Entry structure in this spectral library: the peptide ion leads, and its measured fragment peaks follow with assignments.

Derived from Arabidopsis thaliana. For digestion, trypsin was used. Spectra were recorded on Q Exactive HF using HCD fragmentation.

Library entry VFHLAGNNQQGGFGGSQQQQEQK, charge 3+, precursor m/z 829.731
Masse 177.103, Int. 7
Masse 198.088, Int. 7
Masse 219.150, Int. 7 a2
Masse 223.157, Int. 7 internal HL-28
Masse 239.114, Int. 9
Masse 240.098, Int. 38
Masse 240.133, Int. 8
Masse 243.108, Int. 10 internal NQ
Masse 251.150, Int. 25 internal HL
Masse 257.125, Int. 10 internal QQ
Masse 257.161, Int. 17 y2-18
Masse 258.144, Int. 35 y2-17
Masse 275.172, Int. 22 y2
Masse 285.135, Int. 9 internal FH
Masse 297.119, Int. 6
Masse 302.152, Int. 9
Masse 322.185, Int. 7 internal HLA
Masse 330.139, Int. 7 internal GGSQ
Masse 345.158, Int. 5
Masse 366.192, Int. 7 b3-18
Masse 368.157, Int. 22
Masse 369.139, Int. 5
Masse 384.204, Int. 100 b3
Masse 386.208, Int. 37 y3-18
Masse 398.221, Int. 6 internal FHL
Masse 404.215, Int. 7 y3
Masse 427.219, Int. 8 b8(2+)
Masse 482.735, Int. 7 b9-17(2+)
Masse 497.286, Int. 25 b4
Masse 514.261, Int. 7 y4-18
Masse 515.245, Int. 28 y4-17
Masse 526.277, Int. 6
Masse 532.274, Int. 26 y4
Masse 568.327, Int. 36 b5
Masse 586.257, Int. 5
Masse 625.353, Int. 16 b6
Masse 642.319, Int. 8 y5-18
Masse 643.306, Int. 23 y5-17
Masse 660.326, Int. 24 y5
Masse 729.316, Int. 7
Masse 735.357, Int. 9
Masse 737.331, Int. 6
Masse 739.391, Int. 26 b7
Masse 754.354, Int. 6
Masse 770.377, Int. 7 y6-18
Masse 771.370, Int. 31 y6-17
Masse 788.393, Int. 15 y6
Masse 836.415, Int. 8 b8-17
Masse 853.432, Int. 21 b8
Masse 870.460, Int. 5
Masse 899.425, Int. 16 y7-17
Masse 916.450, Int. 8 y7
Masse 964.460, Int. 7 b9-17
Masse 981.482, Int. 16 b9
Masse 1003.477, Int. 21 y8
Masse 1060.503, Int. 20 y9
Masse 1100.502, Int. 15 y10-17
Masse 1117.529, Int. 69 y10
Masse 1206.567, Int. 9 b12-17
Masse 1223.590, Int. 15 b12
Masse 1264.594, Int. 15 y11
Masse 1362.615, Int. 6
Masse 1378.635, Int. 34 y13
Masse 1489.689, Int. 5 y14-17
Reliability: almost certain

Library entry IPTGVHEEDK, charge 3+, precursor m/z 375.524
Masse 83.061, Int. 5
Masse 84.045, Int. 12 Imm-E-18
Masse 84.081, Int. 30 Imm-K-17
Masse 86.097, Int. 100 Imm-L/I
Masse 101.071, Int. 6
Masse 102.056, Int. 7 Imm-E
Masse 110.072, Int. 30 Imm-H
Masse 112.087, Int. 3
Masse 120.081, Int. 14
Masse 129.102, Int. 26 y1-18
Masse 130.086, Int. 16 y1-17
Masse 136.076, Int. 23
Masse 143.118, Int. 6
Masse 147.113, Int. 21 y1
Masse 158.093, Int. 3
Masse 159.077, Int. 3 internal TG
Masse 169.134, Int. 5
Masse 170.093, Int. 3
Masse 171.113, Int. 12 internal PT-28
Masse 175.119, Int. 16
Masse 181.098, Int. 3 internal PT-18
Masse 197.129, Int. 4
Masse 198.087, Int. 2
Masse 199.108, Int. 4 internal PT
Masse 213.134, Int. 4
Masse 222.122, Int. 6
Masse 226.118, Int. 5
Masse 233.092, Int. 5
Masse 238.119, Int. 4 internal PTG-18
Masse 240.135, Int. 4 internal TGV-18
Masse 249.098, Int. 4 internal HE-18
Masse 251.103, Int. 4
Masse 256.129, Int. 4 internal PTG
Masse 258.145, Int. 6 internal TGV
Masse 262.140, Int. 7 y2
Masse 267.110, Int. 7 internal HE
Masse 276.153, Int. 4
Masse 288.204, Int. 9
Masse 294.155, Int. 5 internal GVH
Masse 302.158, Int. 3
Masse 311.208, Int. 3
Masse 327.204, Int. 3
Masse 329.146, Int. 7 y5(2+)
Masse 346.184, Int. 10
Masse 357.214, Int. 6
Masse 373.171, Int. 5 y3-18
Masse 378.141, Int. 4 internal HEE-18
Masse 391.181, Int. 3 y3
Masse 395.206, Int. 4 internal TGVH
Masse 396.153, Int. 3 internal HEE
Masse 423.199, Int. 3 internal GVHE
Masse 425.265, Int. 5
Masse 443.236, Int. 11
Masse 457.714, Int. 4 y8(2+)
Masse 472.277, Int. 8
Masse 502.215, Int. 5 y4-18
Masse 511.179, Int. 7 internal HEED
Masse 520.231, Int. 6
Masse 524.248, Int. 5
Masse 553.322, Int. 3
Masse 657.283, Int. 13 y5
Masse 768.320, Int. 4
Masse 813.363, Int. 6
Masse 914.425, Int. 9 y8
Reliability: almost certain

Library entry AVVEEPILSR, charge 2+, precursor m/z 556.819
Masse 84.045, Int. 27 Imm-E-18
Masse 84.081, Int. 29
Masse 86.097, Int. 82 Imm-L/I
Masse 87.056, Int. 7
Masse 88.040, Int. 8
Masse 100.076, Int. 4
Masse 101.072, Int. 33
Masse 102.056, Int. 23 Imm-E
Masse 110.072, Int. 23
Masse 112.087, Int. 3 Imm-R-17
Masse 115.087, Int. 3
Masse 120.081, Int. 57
Masse 127.087, Int. 8
Masse 129.066, Int. 9
Masse 129.102, Int. 32
Masse 130.050, Int. 6
Masse 130.086, Int. 14
Masse 133.043, Int. 8
Masse 136.076, Int. 18
Masse 143.118, Int. 91 a2
Masse 147.113, Int. 21
Masse 155.081, Int. 7
Masse 158.093, Int. 10 y1-17
Masse 159.077, Int. 4
Masse 169.134, Int. 15
Masse 171.113, Int. 75 b2
Masse 171.149, Int. 7
Masse 172.108, Int. 20
Masse 175.119, Int. 25 y1
Masse 183.149, Int. 21 internal PI-28
Masse 186.087, Int. 8
Masse 197.129, Int. 9
Masse 199.071, Int. 3
Masse 200.103, Int. 39
Masse 200.138, Int. 11
Masse 201.124, Int. 29 internal LS
Masse 211.145, Int. 28 internal PI
Masse 216.098, Int. 3
Masse 225.160, Int. 7
Masse 228.133, Int. 5
Masse 229.119, Int. 26 internal VE
Masse 242.150, Int. 6
Masse 245.125, Int. 4 y2-17
Masse 248.160, Int. 7
Masse 258.110, Int. 7
Masse 259.094, Int. 7 internal EE
Masse 262.152, Int. 8 y2
Masse 270.109, Int. 5
Masse 270.181, Int. 9 b3
Masse 293.190, Int. 11 y5(2+)
Masse 299.170, Int. 13
Masse 302.161, Int. 6
Masse 310.211, Int. 6
Masse 324.228, Int. 7 internal PIL
Masse 358.209, Int. 7 y3-17
Masse 375.236, Int. 11 y3
Masse 488.321, Int. 3 y4
Masse 538.321, Int. 7
Masse 585.373, Int. 100 y5
Masse 696.405, Int. 6 y6-18
Masse 714.415, Int. 32 y6
Masse 825.450, Int. 9 y7-18
Masse 843.459, Int. 39 y7
Masse 942.527, Int. 32 y8
Reliability: almost certain